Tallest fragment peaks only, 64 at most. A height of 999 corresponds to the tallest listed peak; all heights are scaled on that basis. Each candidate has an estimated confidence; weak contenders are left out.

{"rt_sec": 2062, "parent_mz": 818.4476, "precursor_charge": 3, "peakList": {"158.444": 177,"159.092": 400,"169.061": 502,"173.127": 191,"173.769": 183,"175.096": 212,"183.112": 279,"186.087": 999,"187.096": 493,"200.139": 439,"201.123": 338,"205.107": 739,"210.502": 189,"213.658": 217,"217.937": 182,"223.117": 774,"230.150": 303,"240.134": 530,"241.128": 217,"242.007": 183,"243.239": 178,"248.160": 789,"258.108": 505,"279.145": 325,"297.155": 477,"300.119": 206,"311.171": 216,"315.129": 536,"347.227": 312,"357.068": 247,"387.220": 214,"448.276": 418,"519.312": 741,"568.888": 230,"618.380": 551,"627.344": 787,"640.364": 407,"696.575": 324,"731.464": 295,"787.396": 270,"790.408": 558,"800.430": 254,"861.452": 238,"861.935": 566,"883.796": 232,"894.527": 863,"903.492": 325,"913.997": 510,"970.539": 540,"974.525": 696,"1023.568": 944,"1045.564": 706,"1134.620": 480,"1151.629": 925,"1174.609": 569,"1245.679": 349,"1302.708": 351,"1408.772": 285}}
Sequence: GQEAKLYLAAEKQEYIVATVTK 99%
Monoisotopic mass: 2452.3213 Da
Matched intensity: 67%
From protein: 39 kDa FK506-binding nuclear protein (Fkbp39, P54397)
Position in protein: 33-54
Organism: Drosophila melanogaster
Residues the ladder does not order: G1-Q2, A4-K5, T21-K22
Fragment ions:
m/z 248.160: y2+
m/z 347.227: y3+
m/z 448.276: y4+
m/z 519.312: y5+
m/z 618.380: y6+
m/z 731.464: y7+
m/z 894.527: y8+
m/z 1023.568: y9+
m/z 1151.629: y10+
m/z 640.364: y11++
m/z 1408.772: y12+
m/z 913.997: y16++
m/z 970.539: y17++
m/z 1134.620: y20++
m/z 186.087: b2+
m/z 315.129: b3+
m/z 627.344: b6+
m/z 790.408: b7+
m/z 903.492: b8+
m/z 974.525: b9+
m/z 1045.564: b10+
m/z 1174.609: b11+
m/z 1302.708: b12+
m/z 861.935: b15++
m/z 230.150: y2-H2O+
m/z 169.061: b2-NH3+
m/z 173.127: int. TV-CO
m/z 183.112: int. TV-H2O
m/z 200.139: int. AK
m/z 201.123: int. TV
m/z 258.108: int. QE

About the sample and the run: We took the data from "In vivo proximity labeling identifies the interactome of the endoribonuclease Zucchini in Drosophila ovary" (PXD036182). Taxonomy: Drosophila melanogaster. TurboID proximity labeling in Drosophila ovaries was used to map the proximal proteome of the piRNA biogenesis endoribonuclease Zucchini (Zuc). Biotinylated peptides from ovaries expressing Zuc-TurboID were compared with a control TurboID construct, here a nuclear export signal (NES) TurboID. The proteins had been digested by trypsin. Acquisition: HCD on Orbitrap Eclipse.